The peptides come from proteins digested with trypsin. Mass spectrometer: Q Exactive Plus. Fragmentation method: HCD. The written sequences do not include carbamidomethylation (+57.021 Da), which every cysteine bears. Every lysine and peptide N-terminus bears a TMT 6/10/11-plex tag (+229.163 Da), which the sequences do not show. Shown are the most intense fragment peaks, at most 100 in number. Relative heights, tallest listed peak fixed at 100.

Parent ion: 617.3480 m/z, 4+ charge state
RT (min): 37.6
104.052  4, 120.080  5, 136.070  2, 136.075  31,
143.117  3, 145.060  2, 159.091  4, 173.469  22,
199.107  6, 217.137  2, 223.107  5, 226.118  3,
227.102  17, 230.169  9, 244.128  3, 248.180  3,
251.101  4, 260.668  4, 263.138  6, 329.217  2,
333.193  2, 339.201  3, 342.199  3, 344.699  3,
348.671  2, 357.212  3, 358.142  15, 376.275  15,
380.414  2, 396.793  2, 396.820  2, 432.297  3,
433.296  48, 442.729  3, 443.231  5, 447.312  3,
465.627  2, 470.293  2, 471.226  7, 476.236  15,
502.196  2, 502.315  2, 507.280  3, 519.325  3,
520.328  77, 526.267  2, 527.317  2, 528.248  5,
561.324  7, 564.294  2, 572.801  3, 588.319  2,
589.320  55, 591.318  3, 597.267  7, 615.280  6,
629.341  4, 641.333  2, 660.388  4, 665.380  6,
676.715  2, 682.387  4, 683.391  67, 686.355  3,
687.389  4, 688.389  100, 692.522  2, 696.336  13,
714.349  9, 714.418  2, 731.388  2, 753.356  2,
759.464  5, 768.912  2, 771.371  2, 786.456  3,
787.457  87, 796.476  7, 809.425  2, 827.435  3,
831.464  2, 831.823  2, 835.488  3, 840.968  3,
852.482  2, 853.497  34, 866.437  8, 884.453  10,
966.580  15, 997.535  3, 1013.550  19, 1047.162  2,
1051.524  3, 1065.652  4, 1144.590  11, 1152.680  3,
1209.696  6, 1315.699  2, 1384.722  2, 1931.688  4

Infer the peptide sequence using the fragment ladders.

Precursor: m/z 617.3480; charge: 4+; neutral mass: 2465.363 Da.

Start at 19.018 (water plus a proton) and follow the y series from the C-terminus:
y1 376.275: +357.257 = K(+229.16)
y2 433.296: +57.021 = G
y3 520.328: +87.032 = S
y4 683.391: +163.063 = Y
y5 796.476: +113.085 = L/I
y6 853.497: +57.021 = G
y7 966.580: +113.083 = L/I
y8 1065.652: +99.072 = V
y9 1152.680: +87.028 = S
y10 1209.696: +57.016 = G
Going from the last y ion to the whole peptide (MH+): 1256.67 = a gap, not read here

The b series is read from the N-terminus and starts from a proton (1.007):
b2 476.236: +475.229 = possibly D + M, after taking off the terminal +229.16 (order not shown)
b3 589.320: +113.084 = L/I
b4 688.389: +99.069 = V
b5 787.457: +99.068 = V
b7 1013.550: +226.093 = possibly E + P (order not shown)
b8 1144.590: +131.040 = M

The complement of y 1209.696 lies 113.09 from b 1144.590: L/I

That gives [gap 475.229]LVV[gap 226.093]MLGSVLGLYSGK; these steps do not settle the rest. Any L could be I.

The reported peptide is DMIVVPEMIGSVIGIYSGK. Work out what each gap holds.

The gap of 475.229 is (+229.16)-DM, calculated 475.230.
The gap of 226.093 is PE, calculated 226.095.
Its calculated mass is 2465.368 Da, and the precursor gives 2465.363.

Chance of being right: 99%
Labelled peaks:
immonium M	104.052
immonium Y	136.075
internal GS	145.060
internal PE-CO	199.107
internal YS-CO	223.107
internal GSV-H2O	226.118
internal PE	227.102
whole tag	230.169
internal GSV	244.128
internal YS	251.101
y(3)++	260.668
y(4)-H2O++	333.193
y(4)++	342.199
internal IGSV	357.212
internal PEM	358.142
y(1)	376.275
y(2)	433.296
internal PEMI	471.226
b(2)	476.236
y(3)-H2O	502.315
y(3)	520.328
internal PEMIG	528.248
a(3)	561.324
b(3)	589.320
internal PEMIGS	615.280
y(4)-H2O	665.380
y(4)	683.391
b(4)	688.389
a(5)	759.464
b(5)	787.457
y(5)	796.476
y(14)-H2O++	831.464
y(6)-H2O	835.488
y(6)	853.497
y(7)	966.580
b(7)	1013.550
y(8)	1065.652
b(8)	1144.590
y(9)	1152.680
y(10)	1209.696